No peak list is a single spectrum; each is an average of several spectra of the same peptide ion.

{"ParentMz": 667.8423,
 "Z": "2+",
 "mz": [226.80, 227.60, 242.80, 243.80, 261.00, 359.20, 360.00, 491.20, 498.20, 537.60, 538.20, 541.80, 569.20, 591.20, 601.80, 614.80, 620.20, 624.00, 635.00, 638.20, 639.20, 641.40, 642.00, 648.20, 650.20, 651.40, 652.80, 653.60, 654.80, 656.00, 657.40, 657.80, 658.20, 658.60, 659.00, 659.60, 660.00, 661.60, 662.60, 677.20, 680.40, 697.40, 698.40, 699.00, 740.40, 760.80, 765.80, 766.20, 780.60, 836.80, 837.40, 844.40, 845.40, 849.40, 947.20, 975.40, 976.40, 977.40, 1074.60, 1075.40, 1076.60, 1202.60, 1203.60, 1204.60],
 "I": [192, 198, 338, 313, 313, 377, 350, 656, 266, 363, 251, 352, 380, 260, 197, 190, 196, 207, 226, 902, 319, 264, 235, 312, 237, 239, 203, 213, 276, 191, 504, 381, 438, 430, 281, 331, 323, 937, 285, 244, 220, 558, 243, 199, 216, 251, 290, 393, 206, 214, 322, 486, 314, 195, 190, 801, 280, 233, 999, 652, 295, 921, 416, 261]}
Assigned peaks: 261.00 [y2] | 491.20 [y4] | 638.20 [y5] | 766.20 [y6] | 837.40 [y7] | 498.20 [b5] | 569.20 [b6] | 697.40 [b7] | 844.40 [b8] | 975.40 [b9] | 1074.60 [b10] | 1202.60 [b11] | 620.20 [y5-H2O] | 680.40 [b7-NH3] | 639.20 [y5 M+1] | 698.40 [b7 M+1] | 845.40 [b8 M+1] | 976.40 [b9 M+1] | 1075.40 [b10 M+1] | 1203.60 [b11 M+1]
Proposed sequence: IVGDLAQFMVQN
Posterior probability: 99%
PTMs: none
Molecular formula: C59H95N15O18S
Cleavages seen: 7 of 11

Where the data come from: The sample analysed here came from Danio rerio. The spectra were recorded with CID fragmentation. Low-resolution MS/MS; allow 0.5 m/z on fragment masses.